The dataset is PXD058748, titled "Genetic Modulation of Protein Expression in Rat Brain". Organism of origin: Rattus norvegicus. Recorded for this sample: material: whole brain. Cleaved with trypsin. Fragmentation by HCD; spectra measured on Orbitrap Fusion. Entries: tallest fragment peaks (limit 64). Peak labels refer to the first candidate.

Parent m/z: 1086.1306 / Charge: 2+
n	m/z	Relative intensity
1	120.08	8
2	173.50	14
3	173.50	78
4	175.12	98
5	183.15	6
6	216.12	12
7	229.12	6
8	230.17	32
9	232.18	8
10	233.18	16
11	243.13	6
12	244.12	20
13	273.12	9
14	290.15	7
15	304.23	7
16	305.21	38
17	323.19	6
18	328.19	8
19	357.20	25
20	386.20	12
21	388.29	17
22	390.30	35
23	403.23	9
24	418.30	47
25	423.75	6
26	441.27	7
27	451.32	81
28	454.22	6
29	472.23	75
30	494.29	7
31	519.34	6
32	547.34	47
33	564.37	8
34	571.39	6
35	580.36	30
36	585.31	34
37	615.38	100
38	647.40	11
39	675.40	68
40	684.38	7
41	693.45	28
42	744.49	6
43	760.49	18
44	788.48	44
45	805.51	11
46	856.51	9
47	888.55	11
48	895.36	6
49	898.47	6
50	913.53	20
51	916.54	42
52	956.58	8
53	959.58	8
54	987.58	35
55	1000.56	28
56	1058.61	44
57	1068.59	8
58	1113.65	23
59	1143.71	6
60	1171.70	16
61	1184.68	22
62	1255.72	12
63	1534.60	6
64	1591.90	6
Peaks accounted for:
451.32	y1
580.36	y2
693.45	y3
856.51	y4
913.53	y5
1000.56	y6
1113.65	y7
1184.68	y8
1255.72	y9
418.30	b1
547.34	b2
675.40	b3
788.48	b4
916.54	b5
987.58	b6
1058.61	b7
1171.70	b8
1591.90	b12
390.30	a1
519.34	a2
647.40	a3
760.49	a4
888.55	a5
959.58	a6
1143.71	a8
243.13	internal LE
305.21	intact tag
Putative peptide: (tmtpro)-LEQLQAALSGYLEK(tmtpro), firm
Mods: a TMTpro tag on the N-terminus and a TMTpro tag on K14; Elemental formula: C86[13C]14H165N19[15N]4O29; Calculated mass: 2170.2495 Da; Matched intensity: 51%; Backbone bonds with an ion: 13 of 13; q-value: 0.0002; From protein: WD repeat-containing protein 18 (Wdr18, Q499N3); Position in protein: 376-389; Measured neutral mass: 2170.247 Da; Order not fixed by the main ion series: none